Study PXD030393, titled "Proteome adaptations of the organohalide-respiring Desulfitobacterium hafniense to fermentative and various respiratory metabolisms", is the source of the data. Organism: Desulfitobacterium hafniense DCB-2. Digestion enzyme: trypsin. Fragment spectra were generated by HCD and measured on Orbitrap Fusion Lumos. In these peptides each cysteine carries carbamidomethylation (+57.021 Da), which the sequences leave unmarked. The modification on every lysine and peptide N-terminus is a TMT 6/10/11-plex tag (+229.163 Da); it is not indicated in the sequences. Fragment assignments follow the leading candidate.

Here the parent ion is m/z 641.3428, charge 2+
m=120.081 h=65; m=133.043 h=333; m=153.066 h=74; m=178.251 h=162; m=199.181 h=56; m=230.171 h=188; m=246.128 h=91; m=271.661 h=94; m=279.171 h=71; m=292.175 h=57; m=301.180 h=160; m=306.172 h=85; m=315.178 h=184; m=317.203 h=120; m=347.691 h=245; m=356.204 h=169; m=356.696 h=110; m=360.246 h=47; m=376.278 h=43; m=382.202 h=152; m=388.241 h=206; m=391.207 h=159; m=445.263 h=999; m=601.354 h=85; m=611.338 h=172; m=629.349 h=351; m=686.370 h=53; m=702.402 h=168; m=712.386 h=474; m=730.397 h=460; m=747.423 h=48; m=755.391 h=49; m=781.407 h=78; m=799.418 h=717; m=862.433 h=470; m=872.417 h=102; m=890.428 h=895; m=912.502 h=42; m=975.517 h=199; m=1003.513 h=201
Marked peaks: [(120.081, "Imm-F"), (133.043, "Imm-C(cam)"), (230.171, "tag ion"), (279.171, "y2"), (317.203, "b1"), (360.246, "a2"), (388.241, "b2"), (445.263, "b3"), (601.354, "a5"), (611.338, "b5-H2O"), (629.349, "b5"), (702.402, "a6"), (712.386, "b6-H2O"), (730.397, "b6"), (862.433, "a7"), (872.417, "b7-H2O"), (890.428, "b7"), (975.517, "a8"), (1003.513, "b8")]
Top candidate: SAGPSTCLIF - very high
PTMs: only the fixed ones; Formula: C54[13C]4H93N12[15N]O17S; Monoisotopic mass: 1280.6638 Da; Cleavages seen: 7 of 9; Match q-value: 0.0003; Organism: Desulfitobacterium hafniense; Observed mass: 1280.671 Da